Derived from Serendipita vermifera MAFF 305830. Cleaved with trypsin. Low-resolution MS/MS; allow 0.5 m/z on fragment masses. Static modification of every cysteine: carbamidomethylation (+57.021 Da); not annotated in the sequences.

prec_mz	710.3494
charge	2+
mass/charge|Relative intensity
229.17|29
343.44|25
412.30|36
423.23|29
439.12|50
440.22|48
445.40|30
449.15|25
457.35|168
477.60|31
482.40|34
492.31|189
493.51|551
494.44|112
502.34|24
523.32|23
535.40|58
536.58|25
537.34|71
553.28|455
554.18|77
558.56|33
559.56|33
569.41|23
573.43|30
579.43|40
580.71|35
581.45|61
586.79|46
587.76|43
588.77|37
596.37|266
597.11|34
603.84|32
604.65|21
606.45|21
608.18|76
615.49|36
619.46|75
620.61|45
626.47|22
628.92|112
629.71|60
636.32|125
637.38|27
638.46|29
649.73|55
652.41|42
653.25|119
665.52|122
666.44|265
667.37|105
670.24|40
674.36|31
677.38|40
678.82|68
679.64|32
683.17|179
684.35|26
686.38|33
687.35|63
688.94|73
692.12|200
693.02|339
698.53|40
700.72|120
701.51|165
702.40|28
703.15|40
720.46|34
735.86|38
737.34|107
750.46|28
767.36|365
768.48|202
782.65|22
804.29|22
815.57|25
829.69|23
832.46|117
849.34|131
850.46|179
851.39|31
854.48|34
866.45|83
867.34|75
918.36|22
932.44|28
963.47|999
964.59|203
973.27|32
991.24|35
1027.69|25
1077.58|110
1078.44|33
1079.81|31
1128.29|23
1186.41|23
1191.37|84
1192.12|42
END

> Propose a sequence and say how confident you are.
* VENNPVTINDHPA, probability 0.99

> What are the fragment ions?
553.28 (y5), 666.44 (y6), 767.36 (y7), 866.45 (y8), 963.47 (y9), 1077.58 (y10), 1191.37 (y11), 596.37 (y11^2), 229.17 (b2), 457.35 (b4), 653.25 (b6), 537.34 (b5-NH3), 636.32 (b6-NH3), 737.34 (b7-NH3), 850.46 (b8-NH3), 849.34 (b8-H2O or y8-NH3), 701.51 (p-H2O^2), 637.38 (b6-NH3 M+1), 667.37 (y6 M+1), 768.48 (y7 M+1), 851.39 (b8-NH3 M+1)

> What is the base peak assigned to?
m/z 963.47 is identified as y9, representing the last 9 residues (PVTINDHPA), charge 1+.

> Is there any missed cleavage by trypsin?
No missed cleavages.

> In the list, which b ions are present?
b2, b4 and b6.